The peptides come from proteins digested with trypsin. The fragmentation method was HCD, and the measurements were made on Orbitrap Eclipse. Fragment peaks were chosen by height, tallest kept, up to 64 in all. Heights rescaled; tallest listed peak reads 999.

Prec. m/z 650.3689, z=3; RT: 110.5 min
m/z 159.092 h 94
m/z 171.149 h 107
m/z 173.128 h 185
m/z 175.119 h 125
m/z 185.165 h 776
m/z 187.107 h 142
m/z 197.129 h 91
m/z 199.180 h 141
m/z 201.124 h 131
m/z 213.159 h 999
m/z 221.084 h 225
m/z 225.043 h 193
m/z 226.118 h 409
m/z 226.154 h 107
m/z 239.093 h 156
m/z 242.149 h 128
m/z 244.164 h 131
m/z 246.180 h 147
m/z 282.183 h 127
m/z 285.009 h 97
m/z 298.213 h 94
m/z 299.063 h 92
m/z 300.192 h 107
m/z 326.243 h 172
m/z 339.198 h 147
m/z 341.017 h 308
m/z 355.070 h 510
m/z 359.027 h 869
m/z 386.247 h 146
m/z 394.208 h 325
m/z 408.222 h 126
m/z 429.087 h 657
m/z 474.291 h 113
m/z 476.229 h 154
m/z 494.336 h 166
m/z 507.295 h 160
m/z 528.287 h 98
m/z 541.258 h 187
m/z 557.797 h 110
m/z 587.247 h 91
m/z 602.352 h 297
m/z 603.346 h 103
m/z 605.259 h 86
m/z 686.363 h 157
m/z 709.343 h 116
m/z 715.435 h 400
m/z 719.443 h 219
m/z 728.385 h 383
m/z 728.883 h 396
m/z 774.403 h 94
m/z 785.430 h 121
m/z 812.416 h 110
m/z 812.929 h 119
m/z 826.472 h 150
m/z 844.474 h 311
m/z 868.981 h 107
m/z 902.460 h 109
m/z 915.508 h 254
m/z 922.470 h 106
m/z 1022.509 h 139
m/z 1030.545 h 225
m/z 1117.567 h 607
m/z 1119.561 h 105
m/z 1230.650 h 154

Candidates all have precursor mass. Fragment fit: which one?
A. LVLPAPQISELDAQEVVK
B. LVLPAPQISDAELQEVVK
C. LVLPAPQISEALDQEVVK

Best fit: B

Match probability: 99%
Fragment matches:
213.159,b2
185.165,a2
1117.567,y10
226.118,PQ internal
715.435,y6
728.883,y13++ M+1
728.385,y13++
394.208,PAPQ internal
844.474,y7
602.352,y5
915.508,y8
1030.545,y9
719.443,b7
541.258,PQISD internal
173.128,y3++
326.243,b3
494.336,b5
507.295,PAPQI internal
1230.650,y11
826.472,y7-H2O
246.180,y2
201.124,IS internal
242.149,QI internal
282.183,LPA internal
474.291,y4
868.981,y16++